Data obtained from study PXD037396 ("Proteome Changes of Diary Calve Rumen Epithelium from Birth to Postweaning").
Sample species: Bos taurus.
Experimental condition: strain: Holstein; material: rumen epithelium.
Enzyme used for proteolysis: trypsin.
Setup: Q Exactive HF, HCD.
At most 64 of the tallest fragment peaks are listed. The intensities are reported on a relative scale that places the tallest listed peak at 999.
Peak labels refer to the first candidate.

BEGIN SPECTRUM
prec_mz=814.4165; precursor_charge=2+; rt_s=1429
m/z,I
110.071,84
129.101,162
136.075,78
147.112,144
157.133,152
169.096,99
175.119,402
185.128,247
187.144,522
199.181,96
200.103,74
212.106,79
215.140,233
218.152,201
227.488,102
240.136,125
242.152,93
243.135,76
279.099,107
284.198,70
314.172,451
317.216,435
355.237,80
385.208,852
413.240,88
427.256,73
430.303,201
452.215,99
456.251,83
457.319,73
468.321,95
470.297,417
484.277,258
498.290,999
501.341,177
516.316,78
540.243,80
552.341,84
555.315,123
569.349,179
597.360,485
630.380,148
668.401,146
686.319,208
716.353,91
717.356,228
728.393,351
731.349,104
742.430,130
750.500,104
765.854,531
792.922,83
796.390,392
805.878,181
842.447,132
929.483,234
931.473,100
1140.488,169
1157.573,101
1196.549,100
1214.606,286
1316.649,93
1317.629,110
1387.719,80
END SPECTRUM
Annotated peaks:
147.112: y1
218.152: y2
516.316: y5
728.393: y7
842.447: y8
929.483: y9
1157.573: y11
1214.606: y12
215.140: b2
129.101: y1-H2O
187.144: a2
Candidate: TIAQGN[Deamidated]LSNPDVQAAK
Estimated confidence: 98%
Monoisotopic mass: 1626.8213 Da
Intensity explained: 19%
Cleavages seen: 9 of 15
Order taken from the database: T1-I2, A3-Q4, N6-L7, P10-D11, V12-A14